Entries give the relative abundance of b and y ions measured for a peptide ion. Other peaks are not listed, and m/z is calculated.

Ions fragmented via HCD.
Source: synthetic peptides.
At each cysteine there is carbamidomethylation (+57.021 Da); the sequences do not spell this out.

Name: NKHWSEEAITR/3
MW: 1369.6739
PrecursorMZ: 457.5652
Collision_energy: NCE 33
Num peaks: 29
138.587 1 y2^2+
175.119 29 y1
190.606 1 b3^2+
195.129 6 y3^2+
230.648 3 y4^2+
243.145 11 b2
276.167 66 y2
283.645 6 b4^2+
327.161 8 b5^2+
380.204 18 b3
389.251 68 y3
391.683 7 b6^2+
456.204 8 b7^2+
460.288 100 y4
491.723 5 b8^2+
496.246 1 y8^2+
548.265 2 b9^2+
564.775 9 y9^2+
566.283 5 b4
589.330 53 y5
628.823 3 y10^2+
653.315 3 b5
718.373 20 y6
782.358 3 b6
805.405 20 y7
911.401 1 b7
982.438 2 b8
991.484 10 y8
1128.543 1 y9

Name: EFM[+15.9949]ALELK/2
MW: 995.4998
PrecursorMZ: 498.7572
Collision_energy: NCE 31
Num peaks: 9
147.113 65 y1
260.197 91 y2
277.118 10 b2
360.702 22 y6^2+
389.239 42 y3
434.236 19 y7^2+
502.324 51 y4
573.361 100 y5
720.396 46 y6

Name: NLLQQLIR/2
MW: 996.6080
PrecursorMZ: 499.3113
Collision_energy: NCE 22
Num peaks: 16
175.119 13 y1
228.134 59 b2
288.203 10 y2
329.206 2 y5^2+
341.218 31 b3
385.748 16 y6^2+
401.287 7 y3
442.290 9 y7^2+
469.277 4 b4
529.346 21 y4
597.336 2 b5
657.404 70 y5
710.420 5 b6
770.488 100 y6
823.504 3 b7
883.572 1 y7

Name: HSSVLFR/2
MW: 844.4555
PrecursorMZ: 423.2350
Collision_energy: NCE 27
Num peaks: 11
175.119 11 y1
225.098 31 b2
312.130 1 b3
322.187 3 y2
411.199 2 b4
435.271 5 y3
524.283 4 b5
534.340 6 y4
621.372 51 y5
671.351 2 b6
708.404 100 y6